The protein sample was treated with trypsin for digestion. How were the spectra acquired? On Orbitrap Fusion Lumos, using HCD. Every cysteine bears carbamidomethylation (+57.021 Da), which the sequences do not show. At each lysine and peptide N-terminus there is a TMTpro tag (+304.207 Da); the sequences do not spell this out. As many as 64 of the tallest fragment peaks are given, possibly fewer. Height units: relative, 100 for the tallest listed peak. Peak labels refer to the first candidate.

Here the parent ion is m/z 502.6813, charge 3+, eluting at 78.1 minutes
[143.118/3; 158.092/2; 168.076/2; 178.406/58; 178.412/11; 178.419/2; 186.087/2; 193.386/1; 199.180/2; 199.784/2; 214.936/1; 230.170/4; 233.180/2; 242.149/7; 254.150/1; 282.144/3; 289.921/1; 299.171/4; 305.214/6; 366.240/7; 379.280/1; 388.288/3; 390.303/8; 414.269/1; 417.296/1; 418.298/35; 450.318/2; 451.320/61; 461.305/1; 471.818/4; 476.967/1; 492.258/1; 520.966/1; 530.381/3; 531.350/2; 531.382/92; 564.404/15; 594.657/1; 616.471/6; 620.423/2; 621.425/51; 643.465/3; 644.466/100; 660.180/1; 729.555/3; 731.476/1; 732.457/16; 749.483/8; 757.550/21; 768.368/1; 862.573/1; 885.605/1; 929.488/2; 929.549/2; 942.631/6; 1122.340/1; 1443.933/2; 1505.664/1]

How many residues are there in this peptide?
Residue count: 8.

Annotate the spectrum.
451.320: y(1) +K | 564.404: y(2) +L | 621.425: y(3) +G | 749.483: y(4) +Q | 862.573: y(5) +L | 418.298: b(1) +I | 531.382: b(2) +L | 644.466: b(3) +I | 757.550: b(4) +L | 885.605: b(5) +Q | 942.631: b(6) +G | 731.476: y(4)-H2O | 732.457: y(4)-NH3 | 390.303: a(1) | 616.471: a(3) | 729.555: a(4) | 158.092: internal QG-CO | 186.087: internal QG | 242.149: internal LQ | 299.171: internal LQG | 305.214: intact tag

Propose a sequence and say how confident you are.
ILILQGLK
ID confidence: 0.99
Next best: none found

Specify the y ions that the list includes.
y1, y2, y3, y4 and y5.

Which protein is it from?
WD repeat-containing protein 3 (WDR3, Q9UNX4), residues 58 to 65.